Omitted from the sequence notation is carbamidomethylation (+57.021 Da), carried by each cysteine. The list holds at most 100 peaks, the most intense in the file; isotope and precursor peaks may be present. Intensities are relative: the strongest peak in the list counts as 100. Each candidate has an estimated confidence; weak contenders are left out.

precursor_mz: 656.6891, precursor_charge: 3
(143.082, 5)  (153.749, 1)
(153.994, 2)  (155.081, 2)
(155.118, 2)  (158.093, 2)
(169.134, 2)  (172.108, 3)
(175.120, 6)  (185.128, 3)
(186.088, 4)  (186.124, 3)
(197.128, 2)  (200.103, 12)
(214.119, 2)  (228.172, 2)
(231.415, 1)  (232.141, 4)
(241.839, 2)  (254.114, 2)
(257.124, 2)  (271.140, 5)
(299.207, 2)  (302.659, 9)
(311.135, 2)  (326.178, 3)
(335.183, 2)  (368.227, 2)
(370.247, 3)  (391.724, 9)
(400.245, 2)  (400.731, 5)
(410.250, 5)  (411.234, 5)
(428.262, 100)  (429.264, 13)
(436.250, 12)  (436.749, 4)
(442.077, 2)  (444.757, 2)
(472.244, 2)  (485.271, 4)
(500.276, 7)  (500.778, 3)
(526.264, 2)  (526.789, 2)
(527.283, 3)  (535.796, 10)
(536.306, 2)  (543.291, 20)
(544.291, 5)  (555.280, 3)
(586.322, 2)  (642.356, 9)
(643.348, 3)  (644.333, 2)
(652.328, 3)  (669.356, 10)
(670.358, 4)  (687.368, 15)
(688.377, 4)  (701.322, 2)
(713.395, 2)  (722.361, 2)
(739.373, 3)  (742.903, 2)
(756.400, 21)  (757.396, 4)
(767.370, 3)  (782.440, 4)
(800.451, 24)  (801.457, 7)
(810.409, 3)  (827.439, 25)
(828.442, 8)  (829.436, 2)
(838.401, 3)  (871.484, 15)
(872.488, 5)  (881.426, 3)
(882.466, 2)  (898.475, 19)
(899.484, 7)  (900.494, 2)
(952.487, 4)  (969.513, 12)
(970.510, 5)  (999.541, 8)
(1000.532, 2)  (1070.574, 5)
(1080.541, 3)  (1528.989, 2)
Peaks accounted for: 175.120 [y1], 232.141 [y2], 428.262 [y4], 543.291 [y5], 642.356 [y6], 756.400 [y7], 827.439 [y8], 898.475 [y9], 969.513 [y10], 228.172 [b2], 299.207 [b3], 370.247 [b4], 485.271 [b5], 586.322 [b6], 687.368 [b7], 800.451 [b8], 400.731 [b8 2+], 871.484 [b9], 436.250 [b9 2+], 999.541 [b10], 500.276 [b10 2+], 1070.574 [b11], 535.796 [b11 2+], 713.395 [b15 2+], 158.093 [y1-NH3], 410.250 [y4-H2O], 411.234 [y4-NH3], 526.264 [y5-NH3], 739.373 [y7-NH3], 810.409 [y8-NH3], 952.487 [y10-NH3], 1080.541 [y11-NH3], 669.356 [b7-H2O], 335.183 [b7-H2O 2+], 782.440 [b8-H2O], 391.724 [b8-H2O 2+], 526.789 [b11-H2O 2+], 527.283 [b11-NH3 2+], 143.082 [AA internal], 169.134 [PV-CO internal], 172.108 [AQ-CO internal], 185.128 [LA internal], 186.088 [AN internal], 186.124 [NV-CO internal], 197.128 [PV internal], 200.103 [AQ internal], 214.119 [NV internal], 257.124 [AAN internal], 271.140 [AQA internal], 429.264 [y4 13C], 436.749 [b9 2+ 13C], 500.778 [b10 2+ 13C], 544.291 [y5 13C], 670.358 [b7-H2O 13C], 688.377 [b7 13C], 801.457 [b8 13C], 828.442 [y8 13C], 872.488 [b9 13C], 899.484 [y9 13C], 900.494 [y9 13C2], 970.510 [y10 13C]
Leading candidate: KVAADTTLAQAAANVDPVGR (confident)
Theoretical neutral mass: 1967.0436 Da | Precursor mass error: +0.9 ppm | Cleavages seen: 17 of 19 | Source protein: Guanine nucleotide-binding protein subunit beta (EmuJ_000200300, A0A087W0Z5) | Position in protein: 23-42 | Protein's organism: Echinococcus multilocularis | Residues the ladder does not order: K1-V2, P17-V18

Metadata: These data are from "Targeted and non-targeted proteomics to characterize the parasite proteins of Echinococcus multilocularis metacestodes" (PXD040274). organism=Echinococcus multilocularis. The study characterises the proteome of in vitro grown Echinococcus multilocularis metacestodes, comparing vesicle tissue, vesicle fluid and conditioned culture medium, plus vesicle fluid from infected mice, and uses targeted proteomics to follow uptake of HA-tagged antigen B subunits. Recorded for this sample: material: metacestode vesicle tissue; method: nanoLC C18, Q Exactive, data-dependent label-free. Digestion protease: trypsin. Precursors were fragmented using HCD.